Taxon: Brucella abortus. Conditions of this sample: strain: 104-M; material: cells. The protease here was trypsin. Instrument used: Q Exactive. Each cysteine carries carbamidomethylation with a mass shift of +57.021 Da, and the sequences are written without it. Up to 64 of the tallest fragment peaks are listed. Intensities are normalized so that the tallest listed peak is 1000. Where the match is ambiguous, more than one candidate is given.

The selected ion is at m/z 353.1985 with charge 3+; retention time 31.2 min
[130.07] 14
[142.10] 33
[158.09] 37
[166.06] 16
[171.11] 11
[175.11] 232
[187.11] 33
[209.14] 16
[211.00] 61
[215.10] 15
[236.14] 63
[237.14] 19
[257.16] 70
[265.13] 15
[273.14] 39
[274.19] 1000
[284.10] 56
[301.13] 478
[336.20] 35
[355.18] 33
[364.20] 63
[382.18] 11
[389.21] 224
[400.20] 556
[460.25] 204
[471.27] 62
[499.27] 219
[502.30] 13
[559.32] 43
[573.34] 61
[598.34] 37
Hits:
1. YHVVVADVR | firm, 99%
Elemental formula: C48H76N14O13; Bonds covered: 6 of 8; Protein: Small ribosomal subunit protein bS16 (rpsP, Q57B65); Order not shown by the fragments: Y1-H2, V8-R9
Fragment ions: 158.09 y1-NH3, 171.11 internal VA, 187.11 internal DV-CO, 209.14 internal HV-CO, 215.10 internal DV, 237.14 internal HV, 257.16 y2-NH3, 273.14 a2, 274.19 y2, 301.13 b2, 336.20 internal HVV, 389.21 y3, 400.20 b3, 460.25 y4, 471.27 a4, 499.27 b4, 559.32 y5, 598.34 b5